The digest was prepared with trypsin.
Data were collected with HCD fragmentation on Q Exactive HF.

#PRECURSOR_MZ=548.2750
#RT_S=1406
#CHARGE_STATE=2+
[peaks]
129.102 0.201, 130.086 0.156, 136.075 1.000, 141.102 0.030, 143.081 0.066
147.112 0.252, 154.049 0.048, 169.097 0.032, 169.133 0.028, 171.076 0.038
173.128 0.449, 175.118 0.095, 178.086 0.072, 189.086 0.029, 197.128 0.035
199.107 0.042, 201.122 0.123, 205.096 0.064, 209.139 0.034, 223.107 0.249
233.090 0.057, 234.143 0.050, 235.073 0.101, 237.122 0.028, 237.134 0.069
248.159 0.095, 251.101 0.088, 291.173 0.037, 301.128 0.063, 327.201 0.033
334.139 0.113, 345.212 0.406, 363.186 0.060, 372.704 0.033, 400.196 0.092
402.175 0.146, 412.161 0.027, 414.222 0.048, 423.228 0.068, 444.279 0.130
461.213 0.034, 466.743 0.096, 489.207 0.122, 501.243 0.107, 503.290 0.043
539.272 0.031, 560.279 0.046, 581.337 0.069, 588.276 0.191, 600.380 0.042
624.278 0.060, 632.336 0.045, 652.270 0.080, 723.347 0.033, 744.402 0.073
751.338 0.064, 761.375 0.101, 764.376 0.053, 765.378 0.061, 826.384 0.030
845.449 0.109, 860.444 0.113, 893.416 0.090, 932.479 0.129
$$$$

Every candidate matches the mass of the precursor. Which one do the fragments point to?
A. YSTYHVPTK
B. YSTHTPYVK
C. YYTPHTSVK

Candidate A, YSTYHVPTK. Count of matched b and y ions: 15 for A, 9 for B and 3 for C.

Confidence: confident
Matched peaks: 147.112: y1+ | 248.159: y2+ | 345.212: y3+ | 444.279: y4+ | 581.337: y5+ | 291.173: y5++ | 744.402: y6+ | 372.704: y6++ | 845.449: y7+ | 423.228: y7++ | 932.479: y8+ | 466.743: y8++ | 251.101: b2+ | 652.270: b5+ | 751.338: b6+ | 129.102: y1-H2O+ | 130.086: y1-NH3+ | 327.201: y3-H2O+ | 414.222: y7-H2O++ | 233.090: b2-H2O+ | 334.139: b3-H2O+ | 223.107: a2+ | 624.278: a5+ | 723.347: a6+ | 539.272: precursor-H2O++ | 169.133: VP-CO internal | 171.076: ST-H2O internal | 189.086: ST internal | 197.128: VP internal | 199.107: PT internal | 209.139: HV-CO internal | 237.134: HV internal | 301.128: YH internal | 400.196: YHV internal | 402.175: TYH internal | 489.207: STYH internal | 501.243: TYHV internal | 136.075: immonium Y
Probable second peptide in the scan: SM[Oxidation]VEEGTGLR [z=2] - 175.118: y1+ | 235.073: b2+ | 503.290: y5+ | 632.336: y6+ | 761.375: y7+ | 860.444: y8+